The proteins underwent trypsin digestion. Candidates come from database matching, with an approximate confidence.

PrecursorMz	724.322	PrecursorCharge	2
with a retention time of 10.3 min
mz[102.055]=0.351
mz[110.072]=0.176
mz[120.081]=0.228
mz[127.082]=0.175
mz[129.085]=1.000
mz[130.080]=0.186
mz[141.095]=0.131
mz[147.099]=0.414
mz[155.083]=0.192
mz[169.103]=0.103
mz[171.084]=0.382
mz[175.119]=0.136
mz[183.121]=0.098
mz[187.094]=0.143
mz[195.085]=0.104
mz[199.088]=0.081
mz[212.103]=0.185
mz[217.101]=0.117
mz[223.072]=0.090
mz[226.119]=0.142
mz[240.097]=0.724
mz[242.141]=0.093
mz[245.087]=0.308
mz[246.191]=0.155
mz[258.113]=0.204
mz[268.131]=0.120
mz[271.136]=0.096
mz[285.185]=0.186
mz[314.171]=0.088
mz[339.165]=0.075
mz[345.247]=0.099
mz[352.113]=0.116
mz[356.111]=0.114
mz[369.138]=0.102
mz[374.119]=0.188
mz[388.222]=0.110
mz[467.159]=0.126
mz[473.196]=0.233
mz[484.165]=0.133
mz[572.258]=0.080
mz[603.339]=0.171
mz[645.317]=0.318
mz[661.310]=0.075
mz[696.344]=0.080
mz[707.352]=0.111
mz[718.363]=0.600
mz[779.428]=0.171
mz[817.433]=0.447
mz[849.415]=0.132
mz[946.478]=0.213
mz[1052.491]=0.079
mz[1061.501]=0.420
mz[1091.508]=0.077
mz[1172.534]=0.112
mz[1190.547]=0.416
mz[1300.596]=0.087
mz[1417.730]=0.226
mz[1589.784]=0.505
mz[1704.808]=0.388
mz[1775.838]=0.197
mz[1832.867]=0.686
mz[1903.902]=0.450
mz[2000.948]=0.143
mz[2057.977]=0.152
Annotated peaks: 345.247 = y3 +VVK, 603.339 = y5 +EE, 718.363 = y6 +D, 817.433 = y7 +V, 946.478 = y8 +E, 1061.501 = y9 +D, 1190.547 = y10 +E, 258.113 = b2 +EQ, 1172.534 = y10-18, 1300.596 = y11-18, 240.097 = b2-18, 369.138 = b3-18, 484.165 = b4-18, 102.055 = a1, 356.111 = int(EDE-18), 374.119 = int(EDE)
Putative peptide: EQEDEVDEEVVK
P(correct): 99%
Competing matches: nothing close
Modified residues: none
Cleavages seen: 7 of 11
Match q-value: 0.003
Precursor neutral mass: 1446.629 Da
Order not fixed by the main ion series: E1-Q2, V10-K12